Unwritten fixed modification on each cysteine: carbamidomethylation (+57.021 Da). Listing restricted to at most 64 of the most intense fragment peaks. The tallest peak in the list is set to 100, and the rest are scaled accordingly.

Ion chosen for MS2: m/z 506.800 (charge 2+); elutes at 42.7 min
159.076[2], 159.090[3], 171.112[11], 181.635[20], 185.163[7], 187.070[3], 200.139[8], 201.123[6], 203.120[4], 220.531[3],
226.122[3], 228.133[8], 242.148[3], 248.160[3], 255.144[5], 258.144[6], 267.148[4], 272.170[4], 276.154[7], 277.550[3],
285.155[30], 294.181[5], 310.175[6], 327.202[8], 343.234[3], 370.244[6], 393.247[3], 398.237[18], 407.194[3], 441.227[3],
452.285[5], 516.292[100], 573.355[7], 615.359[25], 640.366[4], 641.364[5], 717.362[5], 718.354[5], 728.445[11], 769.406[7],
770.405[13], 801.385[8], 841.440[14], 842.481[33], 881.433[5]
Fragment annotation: y2 +PR at 272.170; y4 +PF at 516.292; y5 +V at 615.359; y6 +L at 728.445; y7 +N at 842.481; b2 +AV at 171.112; b3 +N at 285.155; b4 +L at 398.237; y2-NH3 at 255.144; a4 at 370.244; int NL-CO at 200.139; int NL at 228.133; int VNL at 327.202
Proposed sequence: AVNLVPFPR
Est. probability: 0.99
Could also be: none close
Modifications: none
Elemental formula: C48H77N13O11
Share of listed intensity explained: 61%
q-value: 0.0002
Neutral mass: 1011.585 Da
Order not fixed by the main ion series: A1-V2, P6-F7, P8-R9

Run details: Biological source: Saccharomyces cerevisiae. Protein cleavage by trypsin. Data were collected with HCD fragmentation on Orbitrap Eclipse.